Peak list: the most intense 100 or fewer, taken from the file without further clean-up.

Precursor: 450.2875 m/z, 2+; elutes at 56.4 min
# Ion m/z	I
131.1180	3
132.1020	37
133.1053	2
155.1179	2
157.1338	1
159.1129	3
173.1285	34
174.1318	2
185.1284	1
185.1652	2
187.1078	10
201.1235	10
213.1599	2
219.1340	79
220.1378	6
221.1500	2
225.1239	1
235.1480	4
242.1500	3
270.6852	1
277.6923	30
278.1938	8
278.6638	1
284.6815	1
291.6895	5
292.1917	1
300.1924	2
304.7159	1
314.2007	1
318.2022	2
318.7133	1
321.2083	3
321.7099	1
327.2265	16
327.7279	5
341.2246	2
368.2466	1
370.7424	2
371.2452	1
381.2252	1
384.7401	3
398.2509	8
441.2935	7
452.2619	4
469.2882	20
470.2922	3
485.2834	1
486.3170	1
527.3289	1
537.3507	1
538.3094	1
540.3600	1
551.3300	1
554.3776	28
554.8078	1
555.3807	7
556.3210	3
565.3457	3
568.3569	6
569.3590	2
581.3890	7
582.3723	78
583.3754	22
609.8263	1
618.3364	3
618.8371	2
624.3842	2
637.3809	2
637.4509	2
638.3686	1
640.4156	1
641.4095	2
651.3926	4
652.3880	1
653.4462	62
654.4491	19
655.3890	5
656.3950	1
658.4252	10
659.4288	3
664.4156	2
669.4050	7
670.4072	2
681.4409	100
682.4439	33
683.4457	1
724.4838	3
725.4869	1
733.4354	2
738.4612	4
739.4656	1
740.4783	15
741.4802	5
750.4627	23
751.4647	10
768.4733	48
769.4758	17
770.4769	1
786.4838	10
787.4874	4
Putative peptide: LQRAIVSI
Probability correct: 99%
Modifications: none; Elemental formula: C40H74N12O11; Calculated mass: 898.5600 Da; Share of listed intensity explained: 79%; Cleavages seen: 7 of 7; From protein: Protein mono-ADP-ribosyltransferase PARP9 (PARP9, Q8IXQ6); Organism: Homo sapiens; Order taken from the database: none
Annotated peaks:
m/z 132.10: y1
m/z 133.11: y1 13C
m/z 157.13: AI-CO internal
m/z 159.11: VS-CO internal
m/z 185.13: AI internal
m/z 185.17: IV-CO internal
m/z 187.11: VS internal
m/z 201.12: y2-H2O
m/z 213.16: IV internal
m/z 219.13: y2
m/z 220.14: y2 13C
m/z 225.12: b2-NH3
m/z 235.15: b4++
m/z 242.15: b2
m/z 291.69: b5++
m/z 292.19: b5++ 13C
m/z 300.19: y3-H2O
m/z 318.20: y3
m/z 341.22: b6++
m/z 381.23: b3-NH3
m/z 384.74: b7++
m/z 398.25: b3
m/z 441.29: a4
m/z 452.26: b4-NH3
m/z 469.29: b4
m/z 470.29: b4 13C
m/z 554.38: a5
m/z 555.38: a5 13C
m/z 565.35: b5-NH3
m/z 582.37: b5
m/z 583.38: b5 13C
m/z 640.42: y6-H2O
m/z 653.45: a6
m/z 654.45: a6 13C
m/z 658.43: y6
m/z 659.43: y6 13C
m/z 664.42: b6-NH3
m/z 681.44: b6
m/z 682.44: b6 13C
m/z 683.45: b6 13C2
m/z 740.48: a7
m/z 741.48: a7 13C
m/z 750.46: b7-H2O
m/z 751.46: b7-H2O 13C
m/z 768.47: b7
m/z 769.48: b7 13C
m/z 770.48: b7 13C2
m/z 786.48: y7
m/z 787.49: y7 13C

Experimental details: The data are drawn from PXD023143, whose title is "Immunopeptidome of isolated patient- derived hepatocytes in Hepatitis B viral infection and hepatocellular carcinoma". The material is from Homo sapiens. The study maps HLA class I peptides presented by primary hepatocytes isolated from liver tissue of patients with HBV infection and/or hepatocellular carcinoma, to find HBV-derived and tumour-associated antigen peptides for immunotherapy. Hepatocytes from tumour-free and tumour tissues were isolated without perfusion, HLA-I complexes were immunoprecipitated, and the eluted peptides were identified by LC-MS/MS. Sample conditions: extract: HLA-I bound peptides (immunoprecipitation). No enzymatic digestion preceded the measurement of these peptides. Acquired on Orbitrap Fusion Lumos with HCD.